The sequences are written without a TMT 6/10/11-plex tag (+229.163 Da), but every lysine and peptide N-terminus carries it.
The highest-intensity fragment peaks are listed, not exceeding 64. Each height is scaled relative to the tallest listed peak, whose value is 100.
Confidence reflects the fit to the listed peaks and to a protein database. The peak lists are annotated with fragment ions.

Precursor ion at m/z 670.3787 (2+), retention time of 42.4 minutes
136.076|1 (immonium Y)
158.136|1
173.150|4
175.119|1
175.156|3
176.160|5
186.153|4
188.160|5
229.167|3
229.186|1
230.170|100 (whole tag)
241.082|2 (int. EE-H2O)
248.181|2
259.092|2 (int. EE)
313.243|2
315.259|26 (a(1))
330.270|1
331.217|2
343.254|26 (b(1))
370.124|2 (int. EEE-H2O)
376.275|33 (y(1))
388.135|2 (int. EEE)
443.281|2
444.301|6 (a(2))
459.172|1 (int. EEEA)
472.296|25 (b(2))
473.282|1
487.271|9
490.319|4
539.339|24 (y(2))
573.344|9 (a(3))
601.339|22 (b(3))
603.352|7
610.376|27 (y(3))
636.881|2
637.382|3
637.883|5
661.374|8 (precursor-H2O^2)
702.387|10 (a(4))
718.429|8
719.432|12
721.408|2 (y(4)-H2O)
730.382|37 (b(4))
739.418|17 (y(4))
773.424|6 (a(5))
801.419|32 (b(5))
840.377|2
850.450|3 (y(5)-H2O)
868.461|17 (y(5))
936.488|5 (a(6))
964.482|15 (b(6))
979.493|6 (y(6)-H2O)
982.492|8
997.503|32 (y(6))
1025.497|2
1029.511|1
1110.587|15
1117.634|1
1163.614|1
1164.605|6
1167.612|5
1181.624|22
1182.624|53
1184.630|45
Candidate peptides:
#1 IEEEAYK, 0.99
Elemental formula: C55[13C]8H100N10[15N]2O19
Calculated mass: 1338.7437 Da
Mass error: -0.6 ppm
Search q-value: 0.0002
Protein match: 1-phosphatidylinositol 4,5-bisphosphate phosphodiesterase (norpA, P13217)
Residues: 1080-1086
Organism: Drosophila melanogaster
Precursor neutral mass: 1338.743 Da

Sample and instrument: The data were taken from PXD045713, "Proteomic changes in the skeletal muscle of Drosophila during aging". Origin (species): Drosophila melanogaster. Conditions of this sample: run type: fraction series; strain: w1118; material: thorax (skeletal muscle), male; mixed conditions: age 1 week and 8 weeks; fraction: 1. enzyme=trypsin. Setup: Orbitrap Fusion, HCD.